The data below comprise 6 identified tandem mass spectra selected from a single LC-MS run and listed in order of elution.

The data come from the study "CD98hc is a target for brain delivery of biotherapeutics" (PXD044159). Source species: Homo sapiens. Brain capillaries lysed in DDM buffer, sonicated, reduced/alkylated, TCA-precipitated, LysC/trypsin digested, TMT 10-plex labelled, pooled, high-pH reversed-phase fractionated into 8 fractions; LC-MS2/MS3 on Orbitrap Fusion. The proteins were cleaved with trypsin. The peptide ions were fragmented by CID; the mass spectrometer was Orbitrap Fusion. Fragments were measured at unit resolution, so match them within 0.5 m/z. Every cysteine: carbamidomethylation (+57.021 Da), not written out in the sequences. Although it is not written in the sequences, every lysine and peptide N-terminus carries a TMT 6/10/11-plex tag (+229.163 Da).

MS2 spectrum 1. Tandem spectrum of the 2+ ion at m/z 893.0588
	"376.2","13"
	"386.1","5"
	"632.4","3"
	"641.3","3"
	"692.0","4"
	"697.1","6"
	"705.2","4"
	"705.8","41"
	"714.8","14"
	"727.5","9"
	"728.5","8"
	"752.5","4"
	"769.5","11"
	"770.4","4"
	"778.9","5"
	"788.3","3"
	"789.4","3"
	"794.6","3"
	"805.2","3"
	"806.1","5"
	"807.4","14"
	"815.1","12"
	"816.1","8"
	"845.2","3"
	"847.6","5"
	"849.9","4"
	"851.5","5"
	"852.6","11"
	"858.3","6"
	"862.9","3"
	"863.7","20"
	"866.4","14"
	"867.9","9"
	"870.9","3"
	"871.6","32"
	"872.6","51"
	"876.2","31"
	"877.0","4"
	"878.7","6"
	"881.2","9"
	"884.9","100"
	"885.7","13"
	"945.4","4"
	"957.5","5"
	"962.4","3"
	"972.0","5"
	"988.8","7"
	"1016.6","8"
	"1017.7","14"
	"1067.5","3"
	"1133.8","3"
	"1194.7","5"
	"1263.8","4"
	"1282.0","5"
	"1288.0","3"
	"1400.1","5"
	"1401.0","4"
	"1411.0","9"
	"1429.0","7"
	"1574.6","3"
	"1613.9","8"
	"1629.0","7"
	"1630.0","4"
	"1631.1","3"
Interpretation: RLNRPLTLSEK
Match probability: 99%
Protein: Aconitate hydratase, mitochondrial (ACO2, Q99798)
Residues: 58-68
Peaks accounted for:
mz,ion
884.9,prec-NH3++
705.8,b10++ or y4
866.4,b5
376.2,y1
769.5,b4
1016.6,y7
386.1,b1
1263.8,b9-NH3
752.5,b4-NH3
770.4,b4 M+1
788.3,y5-H2O

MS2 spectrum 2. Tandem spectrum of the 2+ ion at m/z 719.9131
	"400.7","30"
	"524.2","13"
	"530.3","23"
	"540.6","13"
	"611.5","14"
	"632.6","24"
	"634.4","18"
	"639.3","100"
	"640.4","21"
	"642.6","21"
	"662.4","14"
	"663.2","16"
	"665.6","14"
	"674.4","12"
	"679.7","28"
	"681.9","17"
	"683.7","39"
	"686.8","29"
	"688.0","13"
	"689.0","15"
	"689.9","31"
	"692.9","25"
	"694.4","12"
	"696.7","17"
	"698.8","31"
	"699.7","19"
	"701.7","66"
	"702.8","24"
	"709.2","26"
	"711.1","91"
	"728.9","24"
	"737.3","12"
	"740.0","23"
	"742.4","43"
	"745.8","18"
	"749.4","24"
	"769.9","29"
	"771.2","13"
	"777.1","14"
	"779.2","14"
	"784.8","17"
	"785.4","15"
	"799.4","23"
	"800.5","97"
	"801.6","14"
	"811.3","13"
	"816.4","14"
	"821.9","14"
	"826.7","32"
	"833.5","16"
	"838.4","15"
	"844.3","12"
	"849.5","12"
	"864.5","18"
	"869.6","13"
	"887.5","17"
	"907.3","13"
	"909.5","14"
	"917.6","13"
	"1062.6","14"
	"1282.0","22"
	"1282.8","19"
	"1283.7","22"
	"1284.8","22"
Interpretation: FFDNRPGK
Match probability: 90%
Protein: 2'-5'-oligoadenylate synthase 2 (OAS2, P29728)
Residues: 188-195
Peaks accounted for:
mz,ion
639.3,b3
800.5,y5
711.1,prec-H2O++
400.7,y5++
530.3,y3
640.4,b3 M+1
1062.6,y7
801.6,y5 M+1
909.5,b5
524.2,b2

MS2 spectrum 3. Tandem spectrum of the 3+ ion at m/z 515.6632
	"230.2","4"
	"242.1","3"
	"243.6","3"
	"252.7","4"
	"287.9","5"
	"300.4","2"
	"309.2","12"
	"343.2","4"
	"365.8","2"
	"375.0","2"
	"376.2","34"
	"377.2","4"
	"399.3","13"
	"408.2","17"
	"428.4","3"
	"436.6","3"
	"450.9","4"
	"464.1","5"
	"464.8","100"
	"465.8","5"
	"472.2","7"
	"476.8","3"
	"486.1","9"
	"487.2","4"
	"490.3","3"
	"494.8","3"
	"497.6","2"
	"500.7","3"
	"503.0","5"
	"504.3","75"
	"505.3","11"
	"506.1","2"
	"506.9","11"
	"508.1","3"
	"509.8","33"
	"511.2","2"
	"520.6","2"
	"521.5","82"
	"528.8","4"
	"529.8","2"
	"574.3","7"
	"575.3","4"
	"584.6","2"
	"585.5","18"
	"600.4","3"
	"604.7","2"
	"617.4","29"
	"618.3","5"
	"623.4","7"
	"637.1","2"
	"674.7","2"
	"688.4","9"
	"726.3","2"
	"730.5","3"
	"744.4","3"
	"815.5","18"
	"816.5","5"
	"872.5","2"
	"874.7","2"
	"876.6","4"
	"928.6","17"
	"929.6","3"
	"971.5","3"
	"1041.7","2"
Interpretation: VVTAGSAILQK
Match probability: 99%
Protein: Protein virilizer homolog (VIRMA, Q69YN4)
Residues: 546-556
Peaks accounted for:
mz,ion
464.8,b8++
521.5,b9++
504.3,y2
376.2,y1
509.8,prec-H2O+++
617.4,y3
585.5,b10++
815.5,b7
928.6,b8
408.2,b7++
399.3,b7-H2O++
309.2,y3++
505.3,y2 M+1
816.5,b7 M+1
618.3,y3 M+1
377.2,y1 M+1
252.7,y2++
929.6,b8 M+1
428.4,b2
744.4,b6
730.5,y4
1041.7,b9

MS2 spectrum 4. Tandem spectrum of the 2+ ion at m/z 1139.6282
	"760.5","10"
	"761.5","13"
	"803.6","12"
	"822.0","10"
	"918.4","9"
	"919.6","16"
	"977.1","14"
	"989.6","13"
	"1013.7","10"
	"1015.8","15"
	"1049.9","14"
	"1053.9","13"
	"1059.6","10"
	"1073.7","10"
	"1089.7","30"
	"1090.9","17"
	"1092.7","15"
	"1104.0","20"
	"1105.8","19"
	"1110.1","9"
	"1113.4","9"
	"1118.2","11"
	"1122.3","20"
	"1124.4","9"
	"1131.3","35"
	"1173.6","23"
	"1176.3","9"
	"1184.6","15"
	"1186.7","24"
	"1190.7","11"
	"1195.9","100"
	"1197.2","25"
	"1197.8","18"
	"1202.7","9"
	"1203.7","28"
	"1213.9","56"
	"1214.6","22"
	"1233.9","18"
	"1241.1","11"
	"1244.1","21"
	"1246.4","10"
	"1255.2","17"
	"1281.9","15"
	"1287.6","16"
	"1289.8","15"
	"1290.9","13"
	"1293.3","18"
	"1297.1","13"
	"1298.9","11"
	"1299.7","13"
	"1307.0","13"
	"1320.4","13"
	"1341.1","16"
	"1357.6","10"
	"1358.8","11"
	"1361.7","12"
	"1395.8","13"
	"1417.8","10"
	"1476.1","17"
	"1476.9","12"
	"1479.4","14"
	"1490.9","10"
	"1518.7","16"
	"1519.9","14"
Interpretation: GSTLSQWSLGNGTPVTSK
Match probability: 90%
Protein: Endoplasmic reticulum metallopeptidase 1 (ERMP1, Q7Z2K6)
Residues: 809-826
Peaks accounted for:
mz,ion
1089.7,y9
1090.9,y9 M+1
1476.1,y12
1518.7,b13
1289.8,y11
1519.9,b13 M+1
1290.9,y11 M+1
989.6,b7
803.6,b6
1476.9,y12 M+1
760.5,y5
1417.8,b12
1059.6,b8-NH3
1202.7,y10

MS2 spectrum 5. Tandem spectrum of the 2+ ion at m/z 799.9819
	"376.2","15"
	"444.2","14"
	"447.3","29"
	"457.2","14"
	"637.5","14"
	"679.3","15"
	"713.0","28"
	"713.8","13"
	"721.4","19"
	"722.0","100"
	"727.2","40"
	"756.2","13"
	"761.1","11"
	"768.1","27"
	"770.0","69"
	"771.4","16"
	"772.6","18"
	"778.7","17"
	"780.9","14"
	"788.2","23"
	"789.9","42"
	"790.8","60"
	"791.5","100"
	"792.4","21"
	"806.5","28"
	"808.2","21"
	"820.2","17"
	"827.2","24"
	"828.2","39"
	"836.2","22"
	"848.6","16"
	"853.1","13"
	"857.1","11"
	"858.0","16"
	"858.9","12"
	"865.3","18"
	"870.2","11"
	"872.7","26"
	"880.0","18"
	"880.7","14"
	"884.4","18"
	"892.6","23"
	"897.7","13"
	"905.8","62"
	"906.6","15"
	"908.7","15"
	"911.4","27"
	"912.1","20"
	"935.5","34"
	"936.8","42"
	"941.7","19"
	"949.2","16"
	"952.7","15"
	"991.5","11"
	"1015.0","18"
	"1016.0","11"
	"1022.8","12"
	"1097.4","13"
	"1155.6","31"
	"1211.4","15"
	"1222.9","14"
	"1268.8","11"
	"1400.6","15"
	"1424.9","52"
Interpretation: AALLELWELRR
Match probability: 90%
Protein: Spectrin alpha chain, non-erythrocytic 1 (SPTAN1, Q13813)
Residues: 450-460
Peaks accounted for:
mz,ion
791.5,prec-H2O++
1424.9,b10
727.2,b5
1155.6,b8
872.7,y6
444.2,y3
457.2,a3
1268.8,b9

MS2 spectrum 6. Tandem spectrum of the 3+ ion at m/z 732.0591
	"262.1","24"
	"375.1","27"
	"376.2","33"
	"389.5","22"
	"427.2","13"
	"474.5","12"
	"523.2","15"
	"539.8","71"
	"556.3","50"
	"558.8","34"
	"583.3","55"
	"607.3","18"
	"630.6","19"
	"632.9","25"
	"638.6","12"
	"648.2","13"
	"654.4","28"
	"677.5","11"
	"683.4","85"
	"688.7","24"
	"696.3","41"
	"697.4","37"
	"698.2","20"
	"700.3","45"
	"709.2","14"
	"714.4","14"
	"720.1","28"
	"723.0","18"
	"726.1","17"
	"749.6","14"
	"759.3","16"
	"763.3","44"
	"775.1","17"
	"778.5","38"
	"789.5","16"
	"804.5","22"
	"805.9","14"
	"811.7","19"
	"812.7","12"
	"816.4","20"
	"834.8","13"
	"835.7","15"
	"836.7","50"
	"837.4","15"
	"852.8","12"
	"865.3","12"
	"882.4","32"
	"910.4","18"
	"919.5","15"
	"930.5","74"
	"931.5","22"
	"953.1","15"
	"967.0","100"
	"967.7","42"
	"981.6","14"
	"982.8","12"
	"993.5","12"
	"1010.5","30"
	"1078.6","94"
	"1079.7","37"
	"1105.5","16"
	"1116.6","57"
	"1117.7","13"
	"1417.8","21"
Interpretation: AALAPYNWPVWLGVHDR
Match probability: 99%
Protein: C-type lectin domain family 11 member A (CLEC11A, Q9Y240)
Residues: 229-245
Peaks accounted for:
mz,ion
1078.6,y9
930.5,b7
539.8,y9++
1116.6,b8
583.3,y5
556.3,b4
696.3,y6
1079.7,y9 M+1
558.8,b8++
882.4,y7
1010.5,b16++
632.9,y10++
931.5,b7 M+1
816.4,b6
607.3,b9++
726.1,prec-H2O+++
953.1,b15++
981.6,y8
1117.7,b8 M+1
427.2,y3